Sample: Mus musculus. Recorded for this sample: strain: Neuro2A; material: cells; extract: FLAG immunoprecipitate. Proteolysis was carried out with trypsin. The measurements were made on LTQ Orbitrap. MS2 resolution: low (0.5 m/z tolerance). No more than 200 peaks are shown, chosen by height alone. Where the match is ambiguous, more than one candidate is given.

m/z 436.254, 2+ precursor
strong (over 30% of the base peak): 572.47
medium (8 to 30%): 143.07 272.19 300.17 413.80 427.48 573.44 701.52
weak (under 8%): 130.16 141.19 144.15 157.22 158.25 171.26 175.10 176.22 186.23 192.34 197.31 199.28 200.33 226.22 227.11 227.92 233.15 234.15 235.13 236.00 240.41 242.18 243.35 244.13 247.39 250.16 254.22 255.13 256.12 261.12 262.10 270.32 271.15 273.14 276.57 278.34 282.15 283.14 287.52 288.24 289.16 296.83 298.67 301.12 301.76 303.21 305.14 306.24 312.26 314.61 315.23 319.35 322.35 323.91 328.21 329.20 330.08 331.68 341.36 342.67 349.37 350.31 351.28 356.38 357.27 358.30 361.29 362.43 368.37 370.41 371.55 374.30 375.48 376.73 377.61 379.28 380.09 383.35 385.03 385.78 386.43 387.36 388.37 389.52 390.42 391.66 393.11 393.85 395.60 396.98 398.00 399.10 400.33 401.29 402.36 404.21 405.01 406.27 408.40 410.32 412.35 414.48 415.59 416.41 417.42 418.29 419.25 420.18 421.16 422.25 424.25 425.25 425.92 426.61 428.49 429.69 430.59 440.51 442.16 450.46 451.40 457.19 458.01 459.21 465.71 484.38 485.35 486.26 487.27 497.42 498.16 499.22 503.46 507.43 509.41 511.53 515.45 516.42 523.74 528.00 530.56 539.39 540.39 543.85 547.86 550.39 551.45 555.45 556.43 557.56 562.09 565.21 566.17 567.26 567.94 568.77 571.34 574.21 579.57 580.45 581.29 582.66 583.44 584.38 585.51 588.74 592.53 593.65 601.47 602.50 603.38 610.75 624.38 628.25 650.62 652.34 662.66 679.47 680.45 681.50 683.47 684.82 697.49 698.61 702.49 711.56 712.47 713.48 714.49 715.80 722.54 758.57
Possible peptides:
1. [Carbamidomethyl]-LEGQVLR, probability 85%
2. anything else, probability 15%
Explained intensity: 66%; Backbone bonds with an ion: 6 of 6; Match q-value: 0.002; Residues the ladder does not order: none
Matched peaks: a1 at 143.07 | y1 at 175.10 | a2 at 272.19 | y2 at 288.24 | b2 at 300.17 | b3 at 357.27 | b3 M+1 at 358.30 | y3 at 387.36 | y3 M+1 at 388.37 | precursor-H2O++ at 427.48 | b4 at 485.35 | b4 M+1 at 486.26 | y4 at 515.45 | y4 M+1 at 516.42 | y5 at 572.47 | y5 M+1 at 573.44 | b5 at 584.38 | b5 M+1 at 585.51 | y6 at 701.52 | y6 M+1 at 702.49